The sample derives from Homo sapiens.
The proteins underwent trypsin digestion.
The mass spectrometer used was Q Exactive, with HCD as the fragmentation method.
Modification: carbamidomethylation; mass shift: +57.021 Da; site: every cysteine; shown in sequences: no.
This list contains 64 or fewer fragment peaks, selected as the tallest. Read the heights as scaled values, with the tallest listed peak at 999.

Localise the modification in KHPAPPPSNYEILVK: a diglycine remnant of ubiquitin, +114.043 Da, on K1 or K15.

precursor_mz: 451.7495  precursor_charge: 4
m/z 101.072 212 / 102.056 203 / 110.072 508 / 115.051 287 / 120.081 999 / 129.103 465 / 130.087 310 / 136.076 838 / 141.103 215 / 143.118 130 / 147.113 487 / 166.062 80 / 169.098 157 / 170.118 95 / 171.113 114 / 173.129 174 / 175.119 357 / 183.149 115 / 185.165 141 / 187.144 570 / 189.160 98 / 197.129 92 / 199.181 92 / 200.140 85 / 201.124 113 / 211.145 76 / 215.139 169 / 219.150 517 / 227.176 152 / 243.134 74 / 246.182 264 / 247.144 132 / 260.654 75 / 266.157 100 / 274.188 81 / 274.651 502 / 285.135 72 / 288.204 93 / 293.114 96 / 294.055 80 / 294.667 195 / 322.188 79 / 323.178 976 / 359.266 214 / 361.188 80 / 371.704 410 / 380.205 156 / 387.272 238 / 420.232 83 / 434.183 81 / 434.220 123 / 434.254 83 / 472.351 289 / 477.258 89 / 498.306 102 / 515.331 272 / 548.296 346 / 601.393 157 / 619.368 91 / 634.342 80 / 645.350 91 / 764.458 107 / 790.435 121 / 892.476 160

Answer: K1 (K(gg)HPAPPPSNYEILVK). The assignment to K1 agrees with y1 at 147.113, b4++ at 274.651 and b5++ at 323.178, while the assignment to K15 does not.

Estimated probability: 99%
Fragment assignments: imm. E (102.056), imm. H (110.072), y1-H2O (129.103), y1-NH3 (130.087), imm. Y (136.076), int PA-CO (141.103), y1 (147.113), int PA (169.098), int IL-CO (199.181), int EI-CO (215.139), int IL (227.176), int EI (243.134), y2 (246.182), b4++ (274.651), int YE (293.114), b5++ (323.178), y3 (359.266), b6++ (371.704), b2 (380.205), b7++ (420.232), y4 (472.351), b3 (477.258), b4 (548.296), y5 (601.393), b5 (645.350), y6 (764.458)